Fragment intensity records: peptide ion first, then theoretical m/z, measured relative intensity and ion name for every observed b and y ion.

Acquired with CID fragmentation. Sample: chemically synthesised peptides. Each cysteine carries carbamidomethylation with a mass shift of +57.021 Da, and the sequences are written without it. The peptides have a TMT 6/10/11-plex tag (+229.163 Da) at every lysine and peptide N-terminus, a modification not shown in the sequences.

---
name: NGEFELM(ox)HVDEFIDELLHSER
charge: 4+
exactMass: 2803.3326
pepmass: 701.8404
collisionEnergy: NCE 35
productMz: [264.630, 304.162, 321.172, 344.213, 377.714, 391.194, 401.235, 442.235, 463.233, 499.749, 501.576, 528.253, 530.277, 534.598, 556.291, 580.285, 602.287, 629.825, 641.337, 651.821, 666.991, 677.346, 709.335, 751.860, 754.421, 773.856, 801.394, 805.389, 806.388, 821.049, 834.400, 847.390, 869.923, 877.414, 883.463, 903.932, 919.472, 943.441, 961.446, 998.490, 999.983, 1025.967, 1066.508, 1082.509, 1111.574, 1139.051, 1207.580, 1502.712]
i: [14, 6, 9, 17, 14, 34, 3, 20, 6, 9, 6, 100, 31, 9, 14, 29, 51, 40, 77, 37, 40, 40, 20, 37, 31, 37, 57, 29, 69, 23, 14, 80, 37, 29, 40, 31, 26, 23, 69, 26, 20, 97, 23, 37, 6, 9, 6, 3]
label: ["y(4)²⁺", "y(2)", "y(5)²⁺", "b(1)", "y(6)²⁺", "y(3)", "b(2)", "y(7)²⁺", "y(11)³⁺", "y(8)²⁺", "y(12)³⁺", "y(4)", "b(3)", "y(13)³⁺", "y(9)²⁺", "y(14)³⁺", "b(8)²⁺", "y(10)²⁺", "y(5)", "b(9)²⁺", "y(16)³⁺", "b(4)", "b(10)²⁺", "y(12)²⁺", "y(6)", "b(11)²⁺", "y(13)²⁺", "b(18)³⁺", "b(5)", "y(20)³⁺", "b(19)³⁺", "b(12)²⁺", "y(14)²⁺", "b(20)³⁺", "y(7)", "b(13)²⁺", "b(6)", "y(15)²⁺", "b(14)²⁺", "y(8)", "y(16)²⁺", "b(15)²⁺", "b(7)", "b(16)²⁺", "y(9)", "b(17)²⁺", "b(18)²⁺", "y(12)"]

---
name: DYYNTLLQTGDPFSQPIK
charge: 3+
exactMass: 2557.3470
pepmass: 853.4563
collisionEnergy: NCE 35
productMz: [293.710, 357.739, 376.276, 489.360, 508.260, 523.316, 580.829, 586.413, 609.340, 659.864, 671.324, 714.471, 723.893, 780.435, 785.367, 801.503, 836.977, 886.414, 887.501, 944.523, 948.572, 999.498, 1045.624, 1112.583, 1160.651, 1217.673, 1240.641, 1318.720, 1341.689, 1398.710, 1513.737]
i: [2, 2, 14, 3, 1, 28, 3, 100, 2, 7, 20, 13, 7, 7, 5, 14, 4, 6, 4, 1, 2, 22, 21, 25, 4, 6, 15, 2, 7, 2, 19]
label: ["y(3)²⁺", "y(4)²⁺", "y(1)", "y(2)", "b(2)", "y(7)²⁺", "y(8)²⁺", "y(3)", "y(9)²⁺", "y(10)²⁺", "b(3)", "y(4)", "y(11)²⁺", "y(12)²⁺", "b(4)", "y(5)", "y(13)²⁺", "b(5)", "y(14)²⁺", "y(15)²⁺", "y(6)", "b(6)", "y(7)", "b(7)", "y(8)", "y(9)", "b(8)", "y(10)", "b(9)", "b(10)", "b(11)"]

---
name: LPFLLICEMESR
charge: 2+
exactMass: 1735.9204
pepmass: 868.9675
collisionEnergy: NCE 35
productMz: [262.151, 343.254, 440.307, 522.234, 587.375, 651.277, 697.844, 700.460, 811.307, 813.544, 924.391, 926.628, 1037.475, 1086.658, 1150.559, 1215.701, 1297.628, 1346.741, 1394.681, 1475.784, 1562.816]
i: [4, 46, 1, 9, 7, 2, 5, 14, 13, 18, 13, 13, 13, 3, 7, 8, 2, 2, 100, 7, 2]
label: ["y(2)", "b(1)", "b(2)", "y(4)", "b(3)", "y(5)", "y(11)²⁺", "b(4)", "y(6)", "b(5)", "y(7)", "b(6)", "y(8)", "b(7)", "y(9)", "b(8)", "y(10)", "b(9)", "y(11)", "b(10)", "b(11)"]

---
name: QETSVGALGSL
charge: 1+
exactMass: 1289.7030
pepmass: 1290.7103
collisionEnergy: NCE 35
productMz: [487.271, 588.319, 675.351, 774.419, 831.441, 902.478, 1015.562, 1072.584, 1159.616]
i: [15, 16, 32, 45, 38, 86, 100, 39, 47]
label: ["b(2)", "b(3)", "b(4)", "b(5)", "b(6)", "b(7)", "b(8)", "b(9)", "b(10)"]

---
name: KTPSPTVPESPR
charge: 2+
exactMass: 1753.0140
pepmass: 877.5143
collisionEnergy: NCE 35
productMz: [272.172, 359.204, 488.246, 533.780, 535.834, 585.299, 587.428, 633.895, 684.367, 688.476, 698.416, 741.932, 785.529, 790.458, 882.468, 969.500, 1066.553, 1070.661, 1167.600, 1169.729, 1395.825, 1482.857, 1579.910]
i: [4, 33, 1, 2, 13, 100, 80, 2, 10, 60, 13, 12, 6, 8, 4, 6, 95, 21, 59, 96, 36, 5, 8]
label: ["y(2)", "y(3)", "y(4)", "y(10)²⁺", "b(6)²⁺", "y(5)", "b(1)", "b(8)²⁺", "y(6)", "b(2)", "b(9)²⁺", "b(10)²⁺", "b(3)", "b(11)²⁺", "y(8)", "y(9)", "y(10)", "b(6)", "y(11)", "b(7)", "b(9)", "b(10)", "b(11)"]

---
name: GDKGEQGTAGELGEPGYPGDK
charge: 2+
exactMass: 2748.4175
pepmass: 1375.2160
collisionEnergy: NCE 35
productMz: [402.219, 645.377, 724.367, 759.477, 808.440, 829.941, 865.462, 894.462, 945.541, 962.514, 971.500, 1053.031, 1073.599, 1091.557, 1101.558, 1130.621, 1148.578, 1174.610, 1187.582, 1231.668, 1261.663, 1302.705, 1390.705, 1447.727, 1488.769, 1518.764, 1601.854, 1658.875, 1676.833, 1787.918, 1804.891, 1884.970, 1933.934, 1941.992, 1990.956]
i: [2, 53, 1, 5, 2, 5, 5, 3, 13, 83, 9, 9, 9, 7, 6, 5, 17, 33, 24, 7, 7, 8, 1, 9, 24, 7, 18, 13, 7, 100, 2, 2, 1, 2, 5]
label: ["b(2)", "y(4)", "y(12)²⁺", "b(3)", "y(5)", "b(13)²⁺", "y(6)", "b(14)²⁺", "b(5)", "y(7)", "b(16)²⁺", "b(17)²⁺", "b(6)", "y(8)", "b(18)²⁺", "b(7)", "y(9)", "y(19)²⁺", "b(20)²⁺", "b(8)", "y(10)", "b(9)", "y(11)", "y(12)", "b(11)", "y(13)", "b(12)", "b(13)", "y(15)", "b(14)", "y(16)", "b(15)", "y(17)", "b(16)", "y(18)"]

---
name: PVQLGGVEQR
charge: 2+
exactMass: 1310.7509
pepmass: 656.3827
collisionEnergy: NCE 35
productMz: [303.178, 327.223, 379.711, 426.291, 432.220, 443.741, 531.289, 554.350, 588.310, 645.331, 667.434, 724.456, 758.416, 781.477, 880.545, 886.474, 985.543, 1009.588, 1137.646]
i: [73, 2, 5, 24, 4, 3, 2, 50, 7, 27, 20, 15, 91, 25, 39, 23, 10, 100, 20]
label: ["y(2)", "b(1)", "y(7)²⁺", "b(2)", "y(3)", "y(8)²⁺", "y(4)", "b(3)", "y(5)", "y(6)", "b(4)", "b(5)", "y(7)", "b(6)", "b(7)", "y(8)", "y(9)", "b(8)", "b(9)"]

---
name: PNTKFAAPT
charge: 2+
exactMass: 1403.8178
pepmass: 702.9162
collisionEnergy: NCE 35
productMz: [217.118, 441.266, 450.289, 523.824, 559.342, 594.861, 643.387, 863.519, 899.571, 1117.677, 1188.714]
i: [2, 1, 5, 11, 49, 100, 4, 2, 1, 2, 7]
label: ["y(2)", "b(2)", "b(4)²⁺", "b(5)²⁺", "b(6)²⁺", "b(7)²⁺", "b(8)²⁺", "y(6)", "b(4)", "b(6)", "b(7)"]

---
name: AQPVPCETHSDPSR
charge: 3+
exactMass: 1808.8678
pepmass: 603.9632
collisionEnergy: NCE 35
productMz: [175.119, 301.207, 349.664, 359.204, 400.188, 429.266, 474.231, 526.319, 561.263, 593.251, 625.387, 668.829, 691.312, 698.322, 726.343, 755.341, 799.369, 818.385, 882.471, 928.412, 1011.513, 1088.443, 1112.561, 1185.495]
i: [1, 5, 2, 57, 4, 29, 2, 2, 8, 21, 36, 3, 4, 6, 100, 7, 3, 6, 1, 2, 4, 1, 4, 18]
label: ["y(1)", "b(1)", "y(6)²⁺", "y(3)", "y(7)²⁺", "b(2)", "y(4)", "b(3)", "y(5)", "y(10)²⁺", "b(4)", "b(10)²⁺", "y(12)²⁺", "y(6)", "b(11)²⁺", "y(13)²⁺", "y(7)", "b(13)²⁺", "b(6)", "y(8)", "b(7)", "y(9)", "b(8)", "y(10)"]

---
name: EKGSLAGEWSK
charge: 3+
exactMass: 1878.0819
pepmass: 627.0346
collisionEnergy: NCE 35
productMz: [325.197, 359.213, 376.276, 387.250, 418.229, 430.766, 453.748, 463.308, 487.308, 522.826, 551.337, 615.858, 649.387, 708.898, 716.471, 752.414, 760.945, 773.492, 778.430, 835.451, 906.488, 973.608, 1019.572, 1044.645, 1101.667, 1106.604, 1163.626, 1230.709, 1416.789]
i: [2, 12, 22, 5, 2, 35, 3, 62, 54, 86, 41, 100, 64, 44, 2, 30, 17, 1, 10, 40, 24, 4, 3, 3, 4, 2, 3, 7, 1]
label: ["y(3)²⁺", "b(1)", "y(1)", "b(3)²⁺", "y(5)²⁺", "b(4)²⁺", "y(6)²⁺", "y(2)", "b(5)²⁺", "b(6)²⁺", "b(7)²⁺", "b(8)²⁺", "y(3)", "b(9)²⁺", "b(2)", "b(10)²⁺", "y(10)²⁺", "b(3)", "y(4)", "y(5)", "y(6)", "b(5)", "y(7)", "b(6)", "b(7)", "y(8)", "y(9)", "b(8)", "b(9)"]

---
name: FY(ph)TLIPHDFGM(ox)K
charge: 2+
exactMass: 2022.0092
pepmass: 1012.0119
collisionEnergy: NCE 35
productMz: [376.276, 377.239, 580.333, 620.268, 721.316, 727.401, 824.378, 834.400, 842.428, 947.484, 979.487, 1076.540, 1181.596, 1189.624, 1296.623, 1302.708, 1403.755, 1443.691, 1647.748]
i: [4, 2, 2, 2, 2, 15, 2, 17, 4, 100, 86, 79, 3, 5, 16, 2, 1, 2, 1]
label: ["y(1)", "b(1)", "y(3)", "b(2)", "b(3)", "y(4)", "b(11)²⁺", "b(4)", "y(5)", "b(5)", "y(6)", "y(7)", "b(7)", "y(8)", "b(8)", "y(9)", "y(10)", "b(9)", "b(11)"]

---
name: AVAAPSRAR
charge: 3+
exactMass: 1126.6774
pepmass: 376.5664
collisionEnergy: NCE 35
productMz: [175.119, 201.632, 245.148, 246.156, 293.675, 301.207, 329.193, 364.712, 400.276, 402.257, 414.246, 441.772, 471.313, 477.290, 489.289, 542.350, 586.342, 639.403, 657.379, 726.435, 728.416]
i: [37, 6, 3, 11, 48, 18, 16, 46, 29, 6, 28, 45, 100, 35, 7, 61, 20, 1, 4, 2, 3]
label: ["y(1)", "y(3)²⁺", "y(4)²⁺", "y(2)", "y(5)²⁺", "b(1)", "y(6)²⁺", "y(7)²⁺", "b(2)", "y(3)", "y(8)²⁺", "b(7)²⁺", "b(3)", "b(8)²⁺", "y(4)", "b(4)", "y(5)", "b(5)", "y(6)", "b(6)", "y(7)"]

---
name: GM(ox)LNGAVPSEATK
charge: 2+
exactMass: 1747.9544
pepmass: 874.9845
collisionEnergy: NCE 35
productMz: [548.361, 789.413, 888.481, 960.556, 1088.615, 1202.658]
i: [67, 67, 100, 67, 33, 33]
label: ["y(3)", "b(6)", "b(7)", "y(7)", "y(9)", "y(10)"]

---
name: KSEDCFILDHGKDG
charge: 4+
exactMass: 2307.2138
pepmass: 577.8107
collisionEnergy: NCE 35
productMz: [248.140, 294.218, 337.734, 371.706, 402.255, 410.894, 429.219, 459.768, 485.761, 539.784, 542.303, 545.594, 548.324, 568.632, 587.428, 605.346, 613.318, 615.838, 669.860, 695.853, 706.726, 726.402, 742.405, 753.366, 783.916, 857.431, 861.404, 918.530, 970.516]
i: [1, 2, 1, 22, 5, 2, 6, 33, 2, 22, 5, 6, 9, 18, 6, 46, 47, 1, 48, 9, 1, 19, 10, 2, 100, 8, 1, 1, 3]
label: ["y(5)³⁺", "b(1)²⁺", "b(2)²⁺", "y(5)²⁺", "b(3)²⁺", "y(9)³⁺", "y(6)²⁺", "b(4)²⁺", "y(7)²⁺", "b(5)²⁺", "y(8)²⁺", "y(12)³⁺", "y(3)", "b(10)³⁺", "b(1)", "y(4)", "b(6)²⁺", "y(9)²⁺", "b(7)²⁺", "y(10)²⁺", "b(12)³⁺", "b(8)²⁺", "y(5)", "y(11)²⁺", "b(9)²⁺", "y(6)", "y(13)²⁺", "b(4)", "y(7)"]